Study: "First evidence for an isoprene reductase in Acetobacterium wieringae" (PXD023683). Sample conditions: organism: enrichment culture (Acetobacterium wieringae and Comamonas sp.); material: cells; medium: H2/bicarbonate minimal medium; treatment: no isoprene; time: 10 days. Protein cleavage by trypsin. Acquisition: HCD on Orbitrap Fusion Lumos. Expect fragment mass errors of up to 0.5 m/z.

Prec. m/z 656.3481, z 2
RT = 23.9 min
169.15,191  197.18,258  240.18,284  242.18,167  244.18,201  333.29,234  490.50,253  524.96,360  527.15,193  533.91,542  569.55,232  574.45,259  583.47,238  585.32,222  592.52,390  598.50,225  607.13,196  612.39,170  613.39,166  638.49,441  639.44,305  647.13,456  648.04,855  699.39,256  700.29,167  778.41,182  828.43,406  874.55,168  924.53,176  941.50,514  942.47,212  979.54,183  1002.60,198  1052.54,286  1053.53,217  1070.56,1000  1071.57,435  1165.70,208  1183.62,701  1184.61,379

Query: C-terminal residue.
Lysine, written K.

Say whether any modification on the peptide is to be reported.
The answer is no.

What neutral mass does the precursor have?
With 1.00728 as the proton mass, (m/z − 1.00728) × 2 = 1310.682 Da.

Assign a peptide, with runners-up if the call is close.
KLELENHDSVK
P(correct): 0.99

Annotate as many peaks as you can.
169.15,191[n/a]  197.18,258[n/a]  240.18,284[n/a]  242.18,167[b2]  244.18,201[n/a]  333.29,234[y3]  490.50,253[b8^2]  524.96,360[n/a]  527.15,193[n/a]  533.91,542[b9^2]  569.55,232[n/a]  574.45,259[n/a]  583.47,238[b10^2 or y10-H2O^2]  585.32,222[y5]  592.52,390[y10^2]  598.50,225[n/a]  607.13,196[n/a]  612.39,170[n/a]  613.39,166[n/a]  638.49,441[n/a]  639.44,305[n/a]  647.13,456[parent-H2O^2]  648.04,855[n/a]  699.39,256[y6]  700.29,167[n/a]  778.41,182[n/a]  828.43,406[y7]  874.55,168[n/a]  924.53,176[y8-NH3]  941.50,514[y8]  942.47,212[y8 M+1]  979.54,183[b8]  1002.60,198[n/a]  1052.54,286[y9-H2O]  1053.53,217[n/a]  1070.56,1000[y9]  1071.57,435[y9 M+1]  1165.70,208[b10]  1183.62,701[y10]  1184.61,379[y10 M+1]